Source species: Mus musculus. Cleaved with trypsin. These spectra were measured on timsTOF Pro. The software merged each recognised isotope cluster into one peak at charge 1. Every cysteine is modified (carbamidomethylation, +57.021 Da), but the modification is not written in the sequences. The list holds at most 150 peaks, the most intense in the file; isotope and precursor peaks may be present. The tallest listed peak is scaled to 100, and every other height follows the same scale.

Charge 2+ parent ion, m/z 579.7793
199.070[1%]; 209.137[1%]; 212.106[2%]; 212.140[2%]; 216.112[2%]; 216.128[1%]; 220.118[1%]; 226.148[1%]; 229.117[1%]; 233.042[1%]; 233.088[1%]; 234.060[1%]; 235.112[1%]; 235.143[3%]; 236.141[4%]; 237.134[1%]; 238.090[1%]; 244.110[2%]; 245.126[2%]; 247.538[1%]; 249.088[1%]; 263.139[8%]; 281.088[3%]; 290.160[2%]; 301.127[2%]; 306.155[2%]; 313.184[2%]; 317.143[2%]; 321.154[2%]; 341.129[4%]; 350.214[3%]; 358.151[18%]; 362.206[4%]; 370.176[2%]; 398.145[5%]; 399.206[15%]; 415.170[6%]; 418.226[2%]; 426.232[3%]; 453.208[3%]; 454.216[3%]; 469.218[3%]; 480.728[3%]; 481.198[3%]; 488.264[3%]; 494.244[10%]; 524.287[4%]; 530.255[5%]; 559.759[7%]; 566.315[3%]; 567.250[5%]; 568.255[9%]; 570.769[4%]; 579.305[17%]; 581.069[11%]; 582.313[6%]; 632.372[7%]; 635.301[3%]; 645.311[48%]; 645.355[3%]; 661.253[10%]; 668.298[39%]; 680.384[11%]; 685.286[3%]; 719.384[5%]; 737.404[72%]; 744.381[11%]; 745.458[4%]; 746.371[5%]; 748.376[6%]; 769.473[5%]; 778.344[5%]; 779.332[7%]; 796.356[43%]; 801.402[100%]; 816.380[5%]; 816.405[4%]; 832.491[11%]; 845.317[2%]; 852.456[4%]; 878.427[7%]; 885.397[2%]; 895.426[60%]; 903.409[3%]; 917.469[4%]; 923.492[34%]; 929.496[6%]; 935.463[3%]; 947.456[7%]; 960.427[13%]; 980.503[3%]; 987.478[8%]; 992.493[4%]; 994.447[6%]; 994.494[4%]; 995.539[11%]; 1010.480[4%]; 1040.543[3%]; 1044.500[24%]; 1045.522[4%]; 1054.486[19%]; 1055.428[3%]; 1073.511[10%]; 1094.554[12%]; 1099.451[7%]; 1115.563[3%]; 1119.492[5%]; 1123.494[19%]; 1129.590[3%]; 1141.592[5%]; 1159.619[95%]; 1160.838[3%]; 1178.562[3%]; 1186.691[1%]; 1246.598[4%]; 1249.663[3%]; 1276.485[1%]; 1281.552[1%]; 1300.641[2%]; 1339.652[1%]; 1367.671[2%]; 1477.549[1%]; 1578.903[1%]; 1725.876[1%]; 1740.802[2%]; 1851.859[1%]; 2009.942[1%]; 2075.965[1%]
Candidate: NGWGVM[+15.9949]VSHR
Chance of being right: 0.99
Also possible: nothing close
Monoisotopic mass: 1157.5400 Da
Precursor error: +3.5 ppm
Share of listed intensity explained: 32%
Peptide ends: one end was not made by the enzyme
Order taken from the database: M6-V7, S8-R10
Peak labels: 399.206 (y(3)), 645.311 (y(5)), 744.381 (y(6)), 801.402 (y(7)), 987.478 (y(8)), 494.244 (y(8)^2+), 1044.500 (y(9)), 358.151 (b(3)), 415.170 (b(4)), 680.384 (y(6)-CH4SO), 737.404 (y(7)-CH4SO), 980.503 (y(9)-CH4SO), 398.145 (b(4)-NH3), 570.769 (parent-H2O^2+), 301.127 (internal-GWG)